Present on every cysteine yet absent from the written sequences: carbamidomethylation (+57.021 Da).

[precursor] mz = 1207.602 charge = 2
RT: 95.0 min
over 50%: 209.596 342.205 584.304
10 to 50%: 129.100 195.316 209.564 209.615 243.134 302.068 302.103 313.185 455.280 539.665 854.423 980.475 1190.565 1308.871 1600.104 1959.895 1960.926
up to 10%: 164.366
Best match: ELVLPDGESYSGSLLGNVPEGPGK [probable, 90%]
Formula: C106H168N26O38 | Bond coverage: 6 of 23 | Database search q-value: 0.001 | Measured neutral mass: 2413.189 Da | Residues the ladder does not order: E1-L2, P5-S11, G12-L15, G16-V18, P19-K24
Interpreted peaks: [(243.134, "b2"), (342.205, "b3"), (455.280, "b4"), (584.304, "y6"), (854.423, "y9"), (980.475, "y20 2+"), (1190.565, "b11"), (1959.895, "y20")]

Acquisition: The sample is from Arabidopsis thaliana. Cleavage enzyme: trypsin. How were the spectra acquired? On Q Exactive HF, using HCD.